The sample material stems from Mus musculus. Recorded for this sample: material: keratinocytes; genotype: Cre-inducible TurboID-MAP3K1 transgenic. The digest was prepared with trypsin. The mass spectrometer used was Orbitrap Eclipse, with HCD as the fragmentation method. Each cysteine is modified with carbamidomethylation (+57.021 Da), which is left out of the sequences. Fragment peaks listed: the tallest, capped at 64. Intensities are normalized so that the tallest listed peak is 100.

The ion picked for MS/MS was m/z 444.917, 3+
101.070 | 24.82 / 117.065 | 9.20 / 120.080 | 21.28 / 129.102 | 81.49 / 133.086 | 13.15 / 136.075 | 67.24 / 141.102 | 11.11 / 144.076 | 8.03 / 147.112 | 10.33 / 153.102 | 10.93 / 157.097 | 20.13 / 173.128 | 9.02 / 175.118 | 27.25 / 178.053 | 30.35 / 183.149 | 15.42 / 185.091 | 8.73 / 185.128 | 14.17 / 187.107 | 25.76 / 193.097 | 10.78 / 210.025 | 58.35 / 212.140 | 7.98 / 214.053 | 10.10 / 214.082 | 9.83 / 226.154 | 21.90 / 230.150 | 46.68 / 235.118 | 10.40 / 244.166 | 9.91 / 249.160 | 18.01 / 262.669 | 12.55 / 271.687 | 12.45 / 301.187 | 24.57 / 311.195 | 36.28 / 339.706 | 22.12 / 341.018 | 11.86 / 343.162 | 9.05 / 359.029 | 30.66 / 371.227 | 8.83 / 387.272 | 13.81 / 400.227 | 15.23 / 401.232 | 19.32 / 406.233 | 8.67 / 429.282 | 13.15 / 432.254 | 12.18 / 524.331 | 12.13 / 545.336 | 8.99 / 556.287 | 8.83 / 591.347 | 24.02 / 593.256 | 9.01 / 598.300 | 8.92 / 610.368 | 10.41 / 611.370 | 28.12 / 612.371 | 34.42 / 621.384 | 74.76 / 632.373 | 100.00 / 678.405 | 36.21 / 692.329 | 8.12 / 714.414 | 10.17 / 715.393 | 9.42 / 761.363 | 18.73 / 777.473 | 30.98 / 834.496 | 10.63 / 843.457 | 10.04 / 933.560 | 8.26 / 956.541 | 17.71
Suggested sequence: unknown